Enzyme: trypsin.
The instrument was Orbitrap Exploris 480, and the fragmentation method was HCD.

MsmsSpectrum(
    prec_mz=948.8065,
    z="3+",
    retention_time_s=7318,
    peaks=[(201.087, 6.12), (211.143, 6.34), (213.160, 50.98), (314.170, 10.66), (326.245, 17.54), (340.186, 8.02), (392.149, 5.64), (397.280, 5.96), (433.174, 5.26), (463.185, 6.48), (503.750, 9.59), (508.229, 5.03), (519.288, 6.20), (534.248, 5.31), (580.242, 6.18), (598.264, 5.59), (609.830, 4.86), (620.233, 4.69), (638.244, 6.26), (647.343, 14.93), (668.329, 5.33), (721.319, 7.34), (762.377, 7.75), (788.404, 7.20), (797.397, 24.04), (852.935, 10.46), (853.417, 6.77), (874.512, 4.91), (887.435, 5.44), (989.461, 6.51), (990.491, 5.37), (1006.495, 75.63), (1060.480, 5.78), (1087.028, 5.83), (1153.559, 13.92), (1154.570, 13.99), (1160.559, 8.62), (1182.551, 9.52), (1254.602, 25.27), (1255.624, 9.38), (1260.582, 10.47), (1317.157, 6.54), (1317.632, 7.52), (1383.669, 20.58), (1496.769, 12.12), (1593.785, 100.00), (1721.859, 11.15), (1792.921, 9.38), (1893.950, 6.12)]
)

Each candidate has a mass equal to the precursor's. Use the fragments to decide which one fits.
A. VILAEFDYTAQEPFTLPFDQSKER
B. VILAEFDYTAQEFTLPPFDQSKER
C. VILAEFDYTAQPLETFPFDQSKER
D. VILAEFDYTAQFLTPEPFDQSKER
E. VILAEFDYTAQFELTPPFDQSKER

Choice C (VILAEFDYTAQPLETFPFDQSKER). The number of matched b and y ions is 14 for A, 14 for B, 17 for C, 14 for D and 14 for E.

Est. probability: 0.99
Identified fragments:
ion	m/z
internal AE	201.087
internal PL	211.143
b2	213.160
internal LAE	314.170
b3	326.245
internal PLE	340.186
b4	397.280
internal AEFD	463.185
y8++	503.750
y4	519.288
y5	647.343
y6	762.377
b7	788.404
y13++	797.397
y8-NH3	989.461
y8	1006.495
y9	1153.559
y9 iso1	1154.570
y10	1254.602
y11	1383.669
y13	1593.785
y14	1721.859
y15	1792.921
y16	1893.950